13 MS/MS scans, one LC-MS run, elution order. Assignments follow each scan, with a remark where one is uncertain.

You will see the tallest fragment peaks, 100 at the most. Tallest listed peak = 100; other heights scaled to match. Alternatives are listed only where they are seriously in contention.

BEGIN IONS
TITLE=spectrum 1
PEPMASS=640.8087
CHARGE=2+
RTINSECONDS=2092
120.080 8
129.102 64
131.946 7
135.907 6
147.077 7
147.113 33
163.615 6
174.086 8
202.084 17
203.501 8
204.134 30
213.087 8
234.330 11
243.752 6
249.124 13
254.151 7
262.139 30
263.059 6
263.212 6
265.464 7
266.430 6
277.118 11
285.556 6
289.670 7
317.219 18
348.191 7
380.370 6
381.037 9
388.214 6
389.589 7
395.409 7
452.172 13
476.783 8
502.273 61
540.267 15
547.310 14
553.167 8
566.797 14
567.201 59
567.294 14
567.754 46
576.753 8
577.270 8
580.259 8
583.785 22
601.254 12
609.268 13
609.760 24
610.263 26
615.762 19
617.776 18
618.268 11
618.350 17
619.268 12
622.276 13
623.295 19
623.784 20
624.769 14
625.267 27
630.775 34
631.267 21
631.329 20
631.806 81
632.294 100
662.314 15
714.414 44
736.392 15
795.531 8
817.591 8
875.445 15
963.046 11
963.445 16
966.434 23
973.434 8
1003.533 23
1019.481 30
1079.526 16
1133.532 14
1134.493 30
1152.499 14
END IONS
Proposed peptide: NSLDDPNLKDK, carrying a sodium ion in place of a proton (+21.982 Da) at an undetermined site (prob. 90%)
Precursor neutral mass: 1279.603 Da
Ions assigned: y1-H2O at 129.102, y1 at 147.113, a2 at 174.086, b2 at 202.084, y2 at 262.139, b4 at 452.172, y9 2+ at 540.267, b5 at 567.201, b10 2+ at 567.754, y10 2+ at 583.785, prec-H2O 2+ at 631.806, prec-NH3 2+ at 632.294, y6 at 714.414, y8 at 966.434, b9 at 1019.481, y9 at 1079.526, b10 at 1134.493

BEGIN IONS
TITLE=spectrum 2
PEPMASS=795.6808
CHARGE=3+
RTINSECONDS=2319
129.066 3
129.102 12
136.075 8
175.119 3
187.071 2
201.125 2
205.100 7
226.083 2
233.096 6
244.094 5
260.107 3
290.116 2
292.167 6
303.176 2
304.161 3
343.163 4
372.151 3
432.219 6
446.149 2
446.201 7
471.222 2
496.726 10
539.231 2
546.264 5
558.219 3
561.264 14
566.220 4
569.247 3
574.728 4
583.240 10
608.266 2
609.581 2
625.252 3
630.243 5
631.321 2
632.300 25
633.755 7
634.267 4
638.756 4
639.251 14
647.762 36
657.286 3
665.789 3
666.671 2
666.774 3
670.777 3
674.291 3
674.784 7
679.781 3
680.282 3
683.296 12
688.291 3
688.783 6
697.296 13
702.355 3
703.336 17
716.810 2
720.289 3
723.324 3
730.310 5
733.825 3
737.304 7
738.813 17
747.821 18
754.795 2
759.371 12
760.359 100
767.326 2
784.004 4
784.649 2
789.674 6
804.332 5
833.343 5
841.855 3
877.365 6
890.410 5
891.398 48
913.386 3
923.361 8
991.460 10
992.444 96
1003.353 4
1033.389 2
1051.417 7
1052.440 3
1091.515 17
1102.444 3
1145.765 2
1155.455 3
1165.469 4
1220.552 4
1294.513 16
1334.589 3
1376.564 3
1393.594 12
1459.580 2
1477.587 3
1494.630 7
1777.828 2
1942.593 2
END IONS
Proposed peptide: YKDSNEGEQNEVTMGAAEQQ[Deamidated]R (prob. 50%); alternatively YKDSNEGEQNEVTMGAAEQ[Deamidated]QR (prob. 45%)
The doubt is over which residue is modified.
Precursor neutral mass: 2384.021 Da
Ions assigned, taking the likeliest candidate: internal GA at 129.066, Imm-Y at 136.075, y1 at 175.119, internal EG at 187.071, internal VT at 201.125, internal TM-CO at 205.100, internal NE-H2O at 226.083, internal TM at 233.096, internal NE at 244.094, internal MGA at 260.107, internal TMG at 290.116, b2 at 292.167, y2 at 304.161, y6-H2O 2+ at 343.163, internal EQN at 372.151, y3 at 432.219, internal DSNE at 446.149, y8 2+ at 446.201, internal QNEV at 471.222, y9 2+ at 496.726, y10 2+ at 546.264, y4 at 561.264, b10-NH3 2+ at 574.728, b10 2+ at 583.240, b5 at 608.266, y5 at 632.300, b11-H2O 2+ at 638.756, b11-NH3 2+ at 639.251, b11 2+ at 647.762, b12-H2O 2+ at 688.291, b12-NH3 2+ at 688.783, b12 2+ at 697.296, y6 at 703.336, b6-NH3 at 720.289, y13-NH3 2+ at 723.324, b6 at 737.304, b13-H2O 2+ at 738.813, b13 2+ at 747.821, y7 at 760.359, prec-H2O 3+ at 789.674, b14-H2O 2+ at 804.332, b15-NH3 2+ at 833.343, b15 2+ at 841.855, b16 2+ at 877.365, y8 at 891.398, b8 at 923.361, y9 at 992.444, b9 at 1051.417, y10 at 1091.515, b10 at 1165.469, y11 at 1220.552, b11 at 1294.513, y12 at 1334.589, b12-NH3 at 1376.564, b12 at 1393.594, b13-NH3 at 1477.587, b13 at 1494.630

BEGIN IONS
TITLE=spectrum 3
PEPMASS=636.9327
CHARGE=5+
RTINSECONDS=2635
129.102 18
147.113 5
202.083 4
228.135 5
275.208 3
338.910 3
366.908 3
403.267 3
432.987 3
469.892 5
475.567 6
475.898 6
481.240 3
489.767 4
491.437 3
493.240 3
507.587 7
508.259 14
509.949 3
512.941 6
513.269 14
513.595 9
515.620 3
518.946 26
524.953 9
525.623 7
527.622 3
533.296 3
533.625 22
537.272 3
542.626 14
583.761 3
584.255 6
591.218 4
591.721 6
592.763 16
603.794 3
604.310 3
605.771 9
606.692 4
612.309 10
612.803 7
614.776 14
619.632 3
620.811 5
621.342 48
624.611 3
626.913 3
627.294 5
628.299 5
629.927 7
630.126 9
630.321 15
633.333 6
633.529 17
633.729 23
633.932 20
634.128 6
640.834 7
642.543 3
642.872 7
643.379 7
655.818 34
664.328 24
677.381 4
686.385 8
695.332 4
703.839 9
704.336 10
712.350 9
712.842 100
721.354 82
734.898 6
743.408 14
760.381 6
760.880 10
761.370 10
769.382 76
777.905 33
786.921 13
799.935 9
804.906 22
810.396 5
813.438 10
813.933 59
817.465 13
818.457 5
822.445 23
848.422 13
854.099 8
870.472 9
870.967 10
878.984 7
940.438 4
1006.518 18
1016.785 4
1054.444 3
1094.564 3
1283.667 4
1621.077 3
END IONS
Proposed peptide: no reliable match
Precursor neutral mass: 3179.627 Da

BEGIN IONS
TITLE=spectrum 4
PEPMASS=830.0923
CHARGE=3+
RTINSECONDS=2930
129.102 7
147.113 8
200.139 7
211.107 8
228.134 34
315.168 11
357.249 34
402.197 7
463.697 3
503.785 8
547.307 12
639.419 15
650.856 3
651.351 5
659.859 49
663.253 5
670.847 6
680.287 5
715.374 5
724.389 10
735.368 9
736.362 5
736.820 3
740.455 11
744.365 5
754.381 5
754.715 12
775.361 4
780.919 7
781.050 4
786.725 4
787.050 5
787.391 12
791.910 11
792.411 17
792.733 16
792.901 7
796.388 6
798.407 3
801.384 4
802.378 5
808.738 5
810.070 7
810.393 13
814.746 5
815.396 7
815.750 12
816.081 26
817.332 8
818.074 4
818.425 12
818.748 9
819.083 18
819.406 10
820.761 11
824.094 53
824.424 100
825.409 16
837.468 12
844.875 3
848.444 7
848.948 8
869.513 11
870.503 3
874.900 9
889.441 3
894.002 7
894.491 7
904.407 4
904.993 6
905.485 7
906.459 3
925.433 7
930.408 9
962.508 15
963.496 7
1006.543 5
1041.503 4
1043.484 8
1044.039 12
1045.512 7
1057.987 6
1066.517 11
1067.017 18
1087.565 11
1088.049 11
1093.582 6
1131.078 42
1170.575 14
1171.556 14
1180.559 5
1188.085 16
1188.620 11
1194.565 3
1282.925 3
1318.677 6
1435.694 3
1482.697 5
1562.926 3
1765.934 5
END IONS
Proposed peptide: LNSSYDLLIEPQSHETPGKPLK and a sodium ion in place of a proton (+21.982 Da), position not fixed by the fragments (prob. 90%)
Precursor neutral mass: 2487.255 Da
Ions assigned: y1-H2O at 129.102, y1 at 147.113, a2 at 200.139, b2-NH3 at 211.107, b2 at 228.134, b3 at 315.168, y3 at 357.249, b4 at 402.197, y9 2+ at 503.785, y10 2+ at 547.307, y6 at 639.419, y12-H2O 2+ at 650.856, y12-NH3 2+ at 651.351, y12 2+ at 659.859, b6-NH3 at 663.253, b6 at 680.287, y13 2+ at 735.368, y7 at 740.455, y20 3+ at 754.381, y20 3+ isotope at 754.715, b7-H2O at 775.361, y14 2+ at 791.910, y14 2+ isotope at 792.411, b14-H2O 2+ at 801.384, b14 2+ at 810.393, prec-H2O 3+ at 824.094, prec-NH3 3+ at 824.424, y15 2+ at 848.444, y15 2+ isotope at 848.948, y8 at 869.513, b15 2+ at 874.900, b8-NH3 at 889.441, y16 2+ at 904.993, b8 at 906.459, b16 2+ at 925.433, y17 2+ at 962.508, y18 2+ at 1044.039, b19-NH3 2+ at 1057.987, b19 2+ at 1066.517, b19 2+ isotope at 1067.017, y19 2+ at 1087.565, y10 at 1093.582, y20 2+ at 1131.078, b10 at 1170.575, y21 2+ at 1188.085, b13 at 1482.697

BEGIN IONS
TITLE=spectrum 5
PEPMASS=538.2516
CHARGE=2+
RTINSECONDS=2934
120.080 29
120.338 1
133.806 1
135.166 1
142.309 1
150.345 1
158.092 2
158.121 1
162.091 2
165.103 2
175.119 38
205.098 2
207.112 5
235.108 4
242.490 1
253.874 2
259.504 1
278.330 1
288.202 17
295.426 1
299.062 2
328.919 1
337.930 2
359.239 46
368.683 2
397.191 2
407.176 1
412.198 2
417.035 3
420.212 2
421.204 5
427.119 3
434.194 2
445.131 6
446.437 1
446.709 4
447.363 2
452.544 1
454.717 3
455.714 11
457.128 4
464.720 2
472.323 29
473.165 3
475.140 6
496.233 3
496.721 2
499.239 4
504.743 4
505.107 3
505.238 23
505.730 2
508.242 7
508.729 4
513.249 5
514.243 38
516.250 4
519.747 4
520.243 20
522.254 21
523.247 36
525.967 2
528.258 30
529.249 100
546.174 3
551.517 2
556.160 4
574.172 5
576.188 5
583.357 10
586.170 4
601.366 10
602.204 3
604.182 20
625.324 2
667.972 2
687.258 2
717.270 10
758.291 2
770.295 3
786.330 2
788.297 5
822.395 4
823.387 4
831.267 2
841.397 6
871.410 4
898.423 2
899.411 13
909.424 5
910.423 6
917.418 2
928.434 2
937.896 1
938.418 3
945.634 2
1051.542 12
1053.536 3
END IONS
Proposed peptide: FSSEELALR and an aluminium ion in place of three protons (+23.958 Da), position not fixed by the fragments (prob. 90%)
Precursor neutral mass: 1074.489 Da
Ions assigned: Imm-F at 120.080, y1-NH3 at 158.092, y1 at 175.119, a2 at 207.112, b2 at 235.108, y2 at 288.202, y3 at 359.239, y6-H2O 2+ at 368.683, y7-H2O 2+ at 412.198, y7 2+ at 421.204, y8-H2O 2+ at 455.714, b4-H2O at 457.128, y8 2+ at 464.720, y4 at 472.323, b4 at 475.140, prec-H2O 2+ at 529.249, a5 at 576.188, y5-H2O at 583.357, b5-H2O at 586.170, y5 at 601.366, b5 at 604.182, b6 at 717.270, b7-H2O at 770.295, b7 at 788.297, y7-H2O at 823.387, y7 at 841.397, y8-H2O at 910.423, y8 at 928.434

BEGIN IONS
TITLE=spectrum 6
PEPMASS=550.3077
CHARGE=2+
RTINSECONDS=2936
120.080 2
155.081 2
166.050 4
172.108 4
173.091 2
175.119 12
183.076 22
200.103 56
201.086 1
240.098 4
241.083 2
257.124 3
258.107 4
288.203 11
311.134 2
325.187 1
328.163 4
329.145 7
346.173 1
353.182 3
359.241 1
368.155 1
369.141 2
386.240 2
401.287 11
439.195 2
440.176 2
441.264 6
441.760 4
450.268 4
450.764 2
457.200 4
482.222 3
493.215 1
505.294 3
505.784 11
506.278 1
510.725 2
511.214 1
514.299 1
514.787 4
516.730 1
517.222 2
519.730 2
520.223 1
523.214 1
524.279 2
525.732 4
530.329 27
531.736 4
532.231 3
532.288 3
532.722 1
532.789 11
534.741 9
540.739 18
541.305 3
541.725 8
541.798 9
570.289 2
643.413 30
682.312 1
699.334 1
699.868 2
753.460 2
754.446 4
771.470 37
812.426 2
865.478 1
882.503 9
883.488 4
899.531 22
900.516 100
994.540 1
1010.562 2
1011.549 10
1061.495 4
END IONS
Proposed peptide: AQQ[Deamidated]QLEILR (prob. 99%)
Modifications: deamidation on Q3 | Chemical formula: C47H82N14O16 | Theoretical neutral mass: 1098.6033 Da | Backbone bonds with an ion: 8 of 8 | Precursor neutral mass: 1098.601 Da
Ions assigned: a2 at 172.108, y1 at 175.119, b2-NH3 at 183.076, b2 at 200.103, internal QQ[Deamidated] at 258.107, y2 at 288.203, b3-H2O at 311.134, b3 at 329.145, y6 2+ at 386.240, y3 at 401.287, b4-H2O at 439.195, b4-NH3 at 440.176, y7-H2O 2+ at 441.760, y7 2+ at 450.764, b4 at 457.200, y8-H2O 2+ at 505.784, y8-NH3 2+ at 506.278, y8 2+ at 514.787, y4 at 530.329, prec-H2O 2+ at 541.305, prec-NH3 2+ at 541.798, b5 at 570.289, y5 at 643.413, b6 at 699.334, y6-H2O at 753.460, y6-NH3 at 754.446, y6 at 771.470, y7-H2O at 882.503, y7-NH3 at 883.488, y7 at 900.516, y8-H2O at 1010.562, y8-NH3 at 1011.549

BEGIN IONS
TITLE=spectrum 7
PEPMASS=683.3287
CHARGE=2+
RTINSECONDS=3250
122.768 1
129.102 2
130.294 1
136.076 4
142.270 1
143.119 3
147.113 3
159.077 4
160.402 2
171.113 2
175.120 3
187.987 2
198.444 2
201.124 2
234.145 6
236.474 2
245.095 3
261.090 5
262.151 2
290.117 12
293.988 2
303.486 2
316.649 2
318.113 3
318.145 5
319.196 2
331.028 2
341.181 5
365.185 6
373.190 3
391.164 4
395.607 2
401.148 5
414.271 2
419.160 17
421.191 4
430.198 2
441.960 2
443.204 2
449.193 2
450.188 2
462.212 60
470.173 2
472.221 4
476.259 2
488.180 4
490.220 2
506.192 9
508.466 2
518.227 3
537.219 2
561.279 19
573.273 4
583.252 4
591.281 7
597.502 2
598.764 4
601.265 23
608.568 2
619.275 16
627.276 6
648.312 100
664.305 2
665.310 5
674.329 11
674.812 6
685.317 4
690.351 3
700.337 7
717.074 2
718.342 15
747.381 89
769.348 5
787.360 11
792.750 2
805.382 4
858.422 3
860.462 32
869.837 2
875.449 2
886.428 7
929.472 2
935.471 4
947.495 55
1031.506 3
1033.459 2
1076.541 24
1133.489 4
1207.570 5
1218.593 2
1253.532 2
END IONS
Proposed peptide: TGMESLVSVPCSR (prob. 99%)
Modifications: none | Chemical formula: C55H96N16O20S2 | Theoretical neutral mass: 1364.6428 Da | Backbone bonds with an ion: 10 of 12 | Precursor neutral mass: 1364.643 Da
Ions assigned: b2 at 159.077, y1 at 175.120, internal SL at 201.124, internal ME at 261.090, y2 at 262.151, b3 at 290.117, internal GME at 318.113, y7-H2O 2+ at 365.185, a4 at 391.164, b4-H2O at 401.148, b4 at 419.160, y4 at 462.212, b5-H2O at 488.180, b5 at 506.192, y5 at 561.279, a6 at 591.281, b6-H2O at 601.265, b6 at 619.275, y6 at 648.312, prec-H2O 2+ at 674.329, prec-NH3 2+ at 674.812, a7 at 690.351, b7-H2O at 700.337, b7 at 718.342, y7 at 747.381, b8-H2O at 787.360, b8 at 805.382, y8 at 860.462, b9-H2O at 886.428, y9 at 947.495, y10 at 1076.541, y11 at 1207.570

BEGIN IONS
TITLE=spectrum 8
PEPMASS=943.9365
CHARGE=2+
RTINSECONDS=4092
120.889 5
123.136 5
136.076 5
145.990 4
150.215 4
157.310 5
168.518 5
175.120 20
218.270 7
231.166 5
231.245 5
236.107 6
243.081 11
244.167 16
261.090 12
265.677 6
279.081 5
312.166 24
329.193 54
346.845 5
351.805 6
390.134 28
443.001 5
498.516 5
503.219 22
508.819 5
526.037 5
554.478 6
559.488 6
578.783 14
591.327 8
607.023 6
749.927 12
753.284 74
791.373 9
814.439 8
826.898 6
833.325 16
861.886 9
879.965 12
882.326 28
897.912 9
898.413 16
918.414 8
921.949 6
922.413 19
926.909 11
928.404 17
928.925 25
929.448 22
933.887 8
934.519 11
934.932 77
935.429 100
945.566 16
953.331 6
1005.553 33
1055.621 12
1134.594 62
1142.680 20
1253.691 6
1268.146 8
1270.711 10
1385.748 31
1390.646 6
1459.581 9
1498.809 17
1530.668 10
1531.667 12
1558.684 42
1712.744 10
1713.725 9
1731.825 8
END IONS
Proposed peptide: FSAYFDEAPVFYVPGR plus a sodium ion in place of a proton (+21.982 Da), site not determined (prob. 90%)
Precursor neutral mass: 1885.858 Da
Ions assigned: Imm-Y at 136.076, y1 at 175.120, y3-NH3 at 312.166, y3 at 329.193, y5 at 591.327, b6 at 753.284, y13 2+ at 791.373, y14 2+ at 826.898, y15-NH3 2+ at 861.886, b7 at 882.326, y8 at 934.519, prec-H2O 2+ at 934.932, prec-NH3 2+ at 935.429, y9 at 1005.553, y10 at 1134.594, b13 at 1558.684, b15 at 1712.744

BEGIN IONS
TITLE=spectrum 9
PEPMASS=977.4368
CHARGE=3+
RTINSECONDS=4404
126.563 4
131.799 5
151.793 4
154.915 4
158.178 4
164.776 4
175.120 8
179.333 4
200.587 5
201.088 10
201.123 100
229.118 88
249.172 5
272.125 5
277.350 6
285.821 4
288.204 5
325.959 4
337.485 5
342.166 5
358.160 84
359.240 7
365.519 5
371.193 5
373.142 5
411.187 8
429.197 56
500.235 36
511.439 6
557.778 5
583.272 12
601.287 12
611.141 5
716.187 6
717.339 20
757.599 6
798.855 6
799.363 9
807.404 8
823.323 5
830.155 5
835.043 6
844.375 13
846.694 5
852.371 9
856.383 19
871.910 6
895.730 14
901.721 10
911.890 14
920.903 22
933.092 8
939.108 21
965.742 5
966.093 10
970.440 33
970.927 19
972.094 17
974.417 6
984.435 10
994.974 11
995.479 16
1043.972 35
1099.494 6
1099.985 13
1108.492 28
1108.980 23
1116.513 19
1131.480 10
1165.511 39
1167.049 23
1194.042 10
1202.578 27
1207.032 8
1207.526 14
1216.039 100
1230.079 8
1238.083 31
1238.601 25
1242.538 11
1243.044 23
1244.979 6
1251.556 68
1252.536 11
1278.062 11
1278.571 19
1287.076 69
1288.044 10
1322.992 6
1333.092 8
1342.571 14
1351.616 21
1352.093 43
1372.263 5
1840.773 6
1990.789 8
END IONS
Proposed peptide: DLEAATNEFVEDYSSKFS[Phospho]SEELALR (prob. 60%); alternatively DLEAATNEFVEDYSSKFSS[Phospho]EELALR (prob. 35%)
The doubt is over which residue is modified.
Precursor neutral mass: 2929.289 Da
Ions assigned, taking the likeliest candidate: y1 at 175.120, internal EA at 201.088, a2 at 201.123, b2 at 229.118, internal EAA at 272.125, y2 at 288.204, b3 at 358.160, y3 at 359.240, b4-H2O at 411.187, b4 at 429.197, b5 at 500.235, b6-H2O at 583.272, b6 at 601.287, y12 2+ at 717.339, b8 at 844.375, y14 2+ at 856.383, y15-H3PO4 2+ at 871.910, y15-H2O 2+ at 911.890, y15 2+ at 920.903, y16 2+ at 970.440, b9-NH3 at 974.417, y8 at 984.435, y17-H3PO4 2+ at 994.974, y17-H3PO4 2+ isotope at 995.479, y17 2+ at 1043.972, y18-H2O 2+ at 1099.494, y18-NH3 2+ at 1099.985, y18 2+ at 1108.492, y19 2+ at 1165.511, y20-H3PO4 2+ at 1167.049, y21-H3PO4 2+ at 1202.578, y20-H2O 2+ at 1207.032, y20-NH3 2+ at 1207.526, y20 2+ at 1216.039, y22-H3PO4 2+ at 1238.083, y21-H2O 2+ at 1242.538, y21-NH3 2+ at 1243.044, y21 2+ at 1251.556, y22-H2O 2+ at 1278.062, y22-NH3 2+ at 1278.571, y22 2+ at 1287.076

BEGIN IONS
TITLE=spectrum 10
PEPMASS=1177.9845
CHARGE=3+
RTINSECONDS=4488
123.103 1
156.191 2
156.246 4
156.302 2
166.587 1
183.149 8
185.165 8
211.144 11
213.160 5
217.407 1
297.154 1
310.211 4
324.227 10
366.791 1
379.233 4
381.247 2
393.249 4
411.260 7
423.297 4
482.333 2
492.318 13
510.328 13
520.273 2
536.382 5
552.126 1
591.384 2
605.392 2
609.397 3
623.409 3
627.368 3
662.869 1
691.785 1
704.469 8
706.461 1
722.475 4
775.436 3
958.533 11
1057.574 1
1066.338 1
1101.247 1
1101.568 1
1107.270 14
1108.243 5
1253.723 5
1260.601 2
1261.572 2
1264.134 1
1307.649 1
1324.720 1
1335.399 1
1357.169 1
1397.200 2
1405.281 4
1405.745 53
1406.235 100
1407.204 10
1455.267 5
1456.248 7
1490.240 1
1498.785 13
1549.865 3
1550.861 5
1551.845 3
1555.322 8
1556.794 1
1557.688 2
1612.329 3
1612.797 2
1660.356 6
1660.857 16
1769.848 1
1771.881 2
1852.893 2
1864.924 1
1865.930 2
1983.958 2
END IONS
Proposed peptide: VIPILSVPVSTFETALGEQ[Deamidated]PQAPVVPNVKPFEK (prob. 65%); alternatively VIPILSVPVSTFETALGEQPQ[Deamidated]APVVPNVKPFEK (prob. 10%)
The doubt is over which residue is modified.
Precursor neutral mass: 3530.932 Da
Ions assigned, taking the likeliest candidate: a2 at 185.165, b2 at 213.160, internal PQA at 297.154, b3 at 310.211, internal IPI at 324.227, internal PVVP at 393.249, internal PILS at 411.260, b4 at 423.297, internal PILSV at 510.328, y4 at 520.273, b5 at 536.382, b6-H2O at 605.392, b6 at 623.409, y11 2+ at 627.368, b7-H2O at 704.469, b7 at 722.475, y14 2+ at 775.436, y8 at 958.533, y11 at 1253.723, y23 2+ at 1264.134, y24 2+ at 1307.649, y26-NH3 2+ at 1397.200, y26 2+ at 1405.745, y26 2+ isotope at 1406.235, y27 2+ at 1455.267, y28 2+ at 1498.785, y14 at 1549.865, y14 isotope at 1550.861, y29 2+ at 1555.322

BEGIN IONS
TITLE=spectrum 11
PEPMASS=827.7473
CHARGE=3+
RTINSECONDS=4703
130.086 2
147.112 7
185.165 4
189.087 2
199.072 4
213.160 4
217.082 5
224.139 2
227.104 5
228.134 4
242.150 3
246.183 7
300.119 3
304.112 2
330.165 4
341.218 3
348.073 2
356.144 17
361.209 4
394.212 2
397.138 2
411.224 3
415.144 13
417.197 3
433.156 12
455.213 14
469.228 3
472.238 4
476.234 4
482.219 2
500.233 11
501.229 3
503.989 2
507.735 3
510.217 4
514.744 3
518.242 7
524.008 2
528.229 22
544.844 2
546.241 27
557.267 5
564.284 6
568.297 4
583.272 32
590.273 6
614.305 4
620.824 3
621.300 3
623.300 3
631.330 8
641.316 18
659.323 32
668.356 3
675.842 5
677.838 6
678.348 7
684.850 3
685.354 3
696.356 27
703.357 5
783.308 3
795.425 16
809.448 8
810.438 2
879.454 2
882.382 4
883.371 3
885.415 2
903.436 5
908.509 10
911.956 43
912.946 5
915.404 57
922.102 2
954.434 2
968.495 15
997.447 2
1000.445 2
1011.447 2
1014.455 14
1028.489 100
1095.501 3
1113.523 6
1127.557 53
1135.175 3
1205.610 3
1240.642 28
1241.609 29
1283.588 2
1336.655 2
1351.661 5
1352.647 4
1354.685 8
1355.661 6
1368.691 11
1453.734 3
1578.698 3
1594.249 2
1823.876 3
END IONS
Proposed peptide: ESTDILPEEVQLVLN[Ammonia-loss]DLNDDVK (prob. 75%)
Precursor neutral mass: 2480.220 Da
Ions assigned: y1-NH3 at 130.086, y1 at 147.112, internal LV-CO at 185.165, a2 at 189.087, b2-H2O at 199.072, internal LV at 213.160, b2 at 217.082, internal PE at 227.104, internal VQ at 228.134, internal QL at 242.150, y2 at 246.183, b3-H2O at 300.119, internal STD at 304.112, internal TDI at 330.165, internal VQL at 341.218, internal PEE at 356.144, y3 at 361.209, b4-H2O at 415.144, internal STDI at 417.197, b4 at 433.156, internal PEEV at 455.213, internal LPEE at 469.228, y4 at 476.234, y9 2+ at 514.744, a5 at 518.242, b5-H2O at 528.229, b5 at 546.241, y10 2+ at 564.284, internal PEEVQ at 583.272, y5 at 590.273, y11 2+ at 620.824, a6 at 631.330, b6-H2O at 641.316, b6 at 659.323, y12-H2O 2+ at 675.842, y12 2+ at 684.850, y6-H2O at 685.354, internal PEEVQL at 696.356, y6 at 703.357, b8 at 885.415, y16-NH3 2+ at 903.436, y16 2+ at 911.956, y8 at 915.404, y17 2+ at 968.495, y9-NH3 at 1011.447, b9 at 1014.455, y9 at 1028.489, b10-H2O at 1095.501, b10 at 1113.523, y10 at 1127.557, y11 at 1240.642, b11 at 1241.609, b12-H2O at 1336.655, y12-NH3 at 1351.661, b12 at 1354.685, y12 at 1368.691, b13 at 1453.734

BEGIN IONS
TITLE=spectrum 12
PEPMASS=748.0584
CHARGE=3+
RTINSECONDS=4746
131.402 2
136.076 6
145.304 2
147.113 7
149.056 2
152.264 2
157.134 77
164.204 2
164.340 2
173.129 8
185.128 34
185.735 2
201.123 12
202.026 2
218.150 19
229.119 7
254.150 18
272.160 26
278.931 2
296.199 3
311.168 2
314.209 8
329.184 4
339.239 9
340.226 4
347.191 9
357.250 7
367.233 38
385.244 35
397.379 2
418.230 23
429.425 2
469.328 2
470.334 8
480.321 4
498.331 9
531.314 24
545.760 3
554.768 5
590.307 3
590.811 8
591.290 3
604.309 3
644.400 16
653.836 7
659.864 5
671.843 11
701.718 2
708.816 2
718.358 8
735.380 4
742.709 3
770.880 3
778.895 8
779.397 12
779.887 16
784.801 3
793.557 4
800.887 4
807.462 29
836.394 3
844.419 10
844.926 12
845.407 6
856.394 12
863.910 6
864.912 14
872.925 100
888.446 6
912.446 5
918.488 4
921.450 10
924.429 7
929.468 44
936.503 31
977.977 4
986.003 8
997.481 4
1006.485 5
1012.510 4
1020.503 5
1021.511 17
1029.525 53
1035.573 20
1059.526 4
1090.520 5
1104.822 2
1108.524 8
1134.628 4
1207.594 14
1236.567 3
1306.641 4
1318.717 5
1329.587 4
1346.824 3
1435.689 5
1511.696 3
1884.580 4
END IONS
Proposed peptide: AISLLGMSEPSVVEYLIAEAK, carrying a sodium ion in place of a proton (+21.982 Da) at an undetermined site (prob. 90%)
Precursor neutral mass: 2241.153 Da
Ions assigned: Imm-Y at 136.076, y1 at 147.113, a2 at 157.134, b2 at 185.128, y2-NH3 at 201.123, y2 at 218.150, internal VE at 229.119, b3-H2O at 254.150, b3 at 272.160, internal ISL-H2O at 296.199, internal ISL at 314.209, y3-H2O at 329.184, y3 at 347.191, a4 at 357.250, b4-H2O at 367.233, b4 at 385.244, y4 at 418.230, a5 at 470.334, b5-H2O at 480.321, b5 at 498.331, y5 at 531.314, y6 at 644.400, y12 2+ at 659.864, y13 2+ at 735.380, y14 2+ at 778.895, y14 2+ isotope at 779.397, y7 at 807.462, y15 2+ at 844.419, y15 2+ isotope at 844.926, y16-H2O 2+ at 863.910, y16 2+ at 872.925, y8-H2O at 918.488, b9 at 924.429, y17 2+ at 929.468, y8 at 936.503, y18 2+ at 986.003, y19-H2O 2+ at 1020.503, b10 at 1021.511, y19 2+ at 1029.525, y9 at 1035.573, b11-H2O at 1090.520, b11 at 1108.524, y10 at 1134.628, b12 at 1207.594, y12 at 1318.717, b14 at 1435.689

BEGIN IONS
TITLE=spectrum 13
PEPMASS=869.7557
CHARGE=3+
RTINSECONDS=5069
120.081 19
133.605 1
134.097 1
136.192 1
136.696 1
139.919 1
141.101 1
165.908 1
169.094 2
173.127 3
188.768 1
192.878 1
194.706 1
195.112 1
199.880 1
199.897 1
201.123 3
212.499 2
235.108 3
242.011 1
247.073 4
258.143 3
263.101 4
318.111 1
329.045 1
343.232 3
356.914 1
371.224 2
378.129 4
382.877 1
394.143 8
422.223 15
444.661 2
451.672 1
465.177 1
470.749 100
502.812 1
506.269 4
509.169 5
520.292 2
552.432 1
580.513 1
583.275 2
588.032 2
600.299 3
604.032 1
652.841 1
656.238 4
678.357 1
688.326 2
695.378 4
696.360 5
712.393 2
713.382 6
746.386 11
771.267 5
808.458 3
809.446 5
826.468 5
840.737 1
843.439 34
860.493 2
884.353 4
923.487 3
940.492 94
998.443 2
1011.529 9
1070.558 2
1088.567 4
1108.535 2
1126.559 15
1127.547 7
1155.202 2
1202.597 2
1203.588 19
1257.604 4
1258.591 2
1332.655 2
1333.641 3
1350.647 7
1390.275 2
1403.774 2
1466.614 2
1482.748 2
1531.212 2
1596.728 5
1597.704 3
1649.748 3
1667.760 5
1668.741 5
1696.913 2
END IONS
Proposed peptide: SLGIN[Deamidated]NLLDFDFMDAPPPETLMR (prob. 55%); alternatively SLGINN[Deamidated]LLDFDFMDAPPPETLMR (prob. 40%)
The doubt is over which residue is modified.
Precursor neutral mass: 2606.245 Da
Ions assigned, taking the likeliest candidate: Imm-F at 120.081, a2 at 173.127, internal PP at 195.112, b2 at 201.123, internal DF-CO at 235.108, internal MD at 247.073, b3 at 258.143, internal DF at 263.101, internal MDA at 318.111, internal DFD at 378.129, internal DFM at 394.143, y7 2+ at 422.223, internal FMDA at 465.177, y8 2+ at 470.749, y9 2+ at 506.269, internal DFMD at 509.169, y4 at 520.292, b6-NH3 at 583.275, b6 at 600.299, b7-H2O at 695.378, b7-NH3 at 696.360, b7 at 713.382, y6 at 746.386, b8-H2O at 808.458, b8-NH3 at 809.446, b8 at 826.468, y22 3+ at 840.737, y7 at 843.439, b9-H2O at 923.487, y8 at 940.492, y9 at 1011.529, b10-H2O at 1070.558, b10 at 1088.567, y10-H2O at 1108.535, y10 at 1126.559, b11 at 1203.588, y11 at 1257.604, b12-H2O at 1332.655, b12-NH3 at 1333.641, b12 at 1350.647, b14 at 1596.728, b15-H2O at 1649.748, b15 at 1667.760

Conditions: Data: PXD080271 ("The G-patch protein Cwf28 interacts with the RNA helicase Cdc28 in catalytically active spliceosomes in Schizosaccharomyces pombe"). This sample is of Schizosaccharomyces pombe origin. Sample conditions: strain: h- cwf28-TAP::KanMX4; genotype: Cwf28 C-terminally TAP-tagged; material: tandem affinity purification eluate from cells; treatment: bait: Cwf28-TAP; medium: YE + 5S, 32 °C; extract: tandem affinity purification, tryptic digest. Digest: trypsin. Run on LTQ Orbitrap Elite, fragmented with HCD.